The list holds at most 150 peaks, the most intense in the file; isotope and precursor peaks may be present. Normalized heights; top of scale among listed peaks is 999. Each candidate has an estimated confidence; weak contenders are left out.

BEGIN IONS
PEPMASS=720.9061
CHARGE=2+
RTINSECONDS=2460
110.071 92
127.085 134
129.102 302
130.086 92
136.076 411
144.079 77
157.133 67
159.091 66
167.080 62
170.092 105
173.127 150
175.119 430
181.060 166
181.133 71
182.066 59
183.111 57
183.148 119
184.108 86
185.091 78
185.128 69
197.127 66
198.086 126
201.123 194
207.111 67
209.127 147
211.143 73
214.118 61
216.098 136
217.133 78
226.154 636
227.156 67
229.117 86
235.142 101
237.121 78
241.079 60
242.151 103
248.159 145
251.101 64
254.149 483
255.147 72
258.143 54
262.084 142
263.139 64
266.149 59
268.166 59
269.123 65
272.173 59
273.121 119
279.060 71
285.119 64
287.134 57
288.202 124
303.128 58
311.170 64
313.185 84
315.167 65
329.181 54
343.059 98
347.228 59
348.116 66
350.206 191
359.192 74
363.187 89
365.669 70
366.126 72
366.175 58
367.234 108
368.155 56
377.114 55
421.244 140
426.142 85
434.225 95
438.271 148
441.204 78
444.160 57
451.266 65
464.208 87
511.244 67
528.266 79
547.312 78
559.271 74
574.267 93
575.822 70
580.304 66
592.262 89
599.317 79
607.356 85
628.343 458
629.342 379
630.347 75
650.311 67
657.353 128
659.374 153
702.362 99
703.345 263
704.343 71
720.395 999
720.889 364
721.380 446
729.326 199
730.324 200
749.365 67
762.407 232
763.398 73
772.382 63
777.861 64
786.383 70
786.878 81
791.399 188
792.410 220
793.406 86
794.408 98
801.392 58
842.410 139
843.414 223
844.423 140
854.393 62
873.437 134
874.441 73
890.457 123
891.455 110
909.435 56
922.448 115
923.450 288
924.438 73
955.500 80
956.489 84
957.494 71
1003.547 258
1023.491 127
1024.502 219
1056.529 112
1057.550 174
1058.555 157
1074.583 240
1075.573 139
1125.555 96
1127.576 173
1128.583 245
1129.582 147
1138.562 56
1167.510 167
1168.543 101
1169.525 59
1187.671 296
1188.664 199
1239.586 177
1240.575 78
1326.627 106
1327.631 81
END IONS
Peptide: [Delta:H(2)C(2)]-QVLALQSQLADTK
Confidence: highly likely, 85%
Runners-up: none of these (less likely, 15%)
Mods: an acetaldehyde adduct on the N-terminus; Monoisotopic mass: 1439.7984 Da; Precursor error: -0.5 ppm; Intensity explained: 25%; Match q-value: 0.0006; Protein match: Myosin-10 (Myh10, Q61879); Observed mass: 1439.798 Da
Peaks accounted for: [(127.09, "a1"), (129.10, "y1-H2O"), (130.09, "y1-NH3"), (226.15, "a2"), (227.16, "a2 iso1"), (237.12, "b2-NH3"), (248.16, "y2"), (254.15, "b2"), (313.19, "int(ALQ)"), (329.18, "y6-H2O++"), (350.21, "b3-NH3"), (363.19, "y3"), (367.23, "b3"), (421.24, "b4-NH3"), (434.23, "y4"), (438.27, "b4"), (547.31, "y5"), (657.35, "y6-H2O"), (762.41, "y7"), (873.44, "y8-NH3"), (874.44, "y8-NH3 iso1"), (890.46, "y8"), (891.46, "y8 iso1"), (1003.55, "y9"), (1057.55, "y10-NH3"), (1058.56, "y10-NH3 iso1"), (1074.58, "y10"), (1187.67, "y11")]

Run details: Source organism: Mus musculus. The digest was prepared with trypsin. The mass spectrometer used was Orbitrap Fusion Lumos, with HCD as the fragmentation method.